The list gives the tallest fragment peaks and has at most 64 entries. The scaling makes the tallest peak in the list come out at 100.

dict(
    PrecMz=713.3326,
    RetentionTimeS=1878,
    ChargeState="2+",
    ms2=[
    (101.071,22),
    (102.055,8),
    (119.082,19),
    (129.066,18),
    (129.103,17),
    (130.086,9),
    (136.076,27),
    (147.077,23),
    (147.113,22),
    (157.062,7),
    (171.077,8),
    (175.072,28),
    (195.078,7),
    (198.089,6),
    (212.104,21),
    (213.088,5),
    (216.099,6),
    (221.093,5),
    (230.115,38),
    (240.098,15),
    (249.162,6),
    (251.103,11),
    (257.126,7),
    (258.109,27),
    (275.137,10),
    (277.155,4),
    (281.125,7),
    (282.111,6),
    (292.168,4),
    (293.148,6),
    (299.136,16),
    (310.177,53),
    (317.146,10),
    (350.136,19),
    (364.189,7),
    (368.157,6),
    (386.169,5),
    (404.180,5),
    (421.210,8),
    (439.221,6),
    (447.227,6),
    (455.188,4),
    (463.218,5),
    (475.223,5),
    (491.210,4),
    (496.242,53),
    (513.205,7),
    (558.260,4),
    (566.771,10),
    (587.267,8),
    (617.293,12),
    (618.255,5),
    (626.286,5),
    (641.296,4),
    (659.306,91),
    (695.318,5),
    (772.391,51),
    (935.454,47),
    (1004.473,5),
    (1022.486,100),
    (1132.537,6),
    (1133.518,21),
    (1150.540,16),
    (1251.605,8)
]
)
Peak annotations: 1022.486 is y8, 659.306 is y5, 496.242 is y4, 310.177 is y2, 772.391 is y6, 935.454 is y7, 230.115 is TQ internal, 175.072 is b2, 136.076 is imm. Y, 258.109 is b3-H2O, 147.077 is a2, 101.071 is imm. Q, 147.113 is y1, 212.104 is TQ-H2O internal, 1133.518 is y9-NH3, 350.136 is YGE internal, 129.103 is y1-H2O, 1150.540 is y9, 299.136 is STQ-H2O internal, 617.293 is y10-H2O^2, 251.103 is SY internal, 566.771 is y9-H2O^2, 317.146 is STQ internal, 130.086 is y1-NH3, 421.210 is y3-H2O, 102.055 is imm. E, 364.189 is SYI internal, 157.062 is b2-H2O, 249.162 is YI-CO internal, 439.221 is y3, 293.148 is y2-NH3, 198.089 is QS-H2O internal, 1132.537 is y9-H2O, 216.099 is QS internal, 463.218 is a5, 386.169 is b4-H2O, 404.180 is b4, 221.093 is YG internal, 1004.473 is y8-H2O, 292.168 is y2-H2O, 641.296 is y5-H2O, 277.155 is YI internal, 491.210 is b5
Candidate: SSTQSYIYGEYK (very high, 99%)
Calculated monoisotopic mass: 1424.6460 Da | Error: +3.3 ppm | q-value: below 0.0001 | Protein match: Small ribosomal subunit protein uS2m (MRP4, P32902) | Protein's organism: Saccharomyces cerevisiae | Precursor neutral mass: 1424.651 Da | Order not shown by the fragments: none

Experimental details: Organism(s): Saccharomyces cerevisiae. The sample: material: mitochondria; genotype: wild type; method: Orbitrap Exploris 480, DDA positive mode. Protease: trypsin. Which fragmentation method? HCD.